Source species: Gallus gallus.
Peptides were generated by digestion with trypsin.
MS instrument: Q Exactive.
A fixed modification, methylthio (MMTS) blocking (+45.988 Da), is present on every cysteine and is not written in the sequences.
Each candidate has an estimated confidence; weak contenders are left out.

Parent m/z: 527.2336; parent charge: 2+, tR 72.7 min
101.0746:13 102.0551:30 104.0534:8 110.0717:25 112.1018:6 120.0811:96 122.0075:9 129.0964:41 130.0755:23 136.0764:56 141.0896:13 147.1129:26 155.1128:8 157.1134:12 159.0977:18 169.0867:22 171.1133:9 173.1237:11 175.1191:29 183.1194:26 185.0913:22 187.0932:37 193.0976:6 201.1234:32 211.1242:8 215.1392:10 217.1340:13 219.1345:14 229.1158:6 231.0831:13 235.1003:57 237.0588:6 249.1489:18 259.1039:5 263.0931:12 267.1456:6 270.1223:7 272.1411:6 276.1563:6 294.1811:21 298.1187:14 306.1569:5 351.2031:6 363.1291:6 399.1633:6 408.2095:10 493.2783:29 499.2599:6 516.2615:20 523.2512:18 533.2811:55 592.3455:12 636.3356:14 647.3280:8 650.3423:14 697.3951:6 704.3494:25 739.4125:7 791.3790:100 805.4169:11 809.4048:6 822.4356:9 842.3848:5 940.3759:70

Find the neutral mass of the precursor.
1052.453 Da, found by subtracting 1.00728 from the m/z and multiplying the difference by 2.

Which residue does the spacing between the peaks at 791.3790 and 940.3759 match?
For a gap of 148.9969, the match is cysteine (C) with methylthio (MMTS) blocking, with residue mass 148.9969.

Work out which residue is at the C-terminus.
R (arginine).

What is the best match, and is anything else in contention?
ICSGNPFNR (99%)

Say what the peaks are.
175.1191: y1, 533.2811: y4, 267.1456: y4++, 647.3280: y5, 704.3494: y6, 791.3790: y7, 940.3759: y8, 516.2615: y4-NH3, 259.1039: SGN internal, 120.0811: Imm-F

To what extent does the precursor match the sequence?
The calculated value is m/z 527.2339, and the resulting error is -0.5 ppm.

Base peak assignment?
m/z 791.3790 = y7; the last 7 residues (SGNPFNR), charge 1+.

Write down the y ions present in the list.
y1, y4, y5, y6, y7 and y8.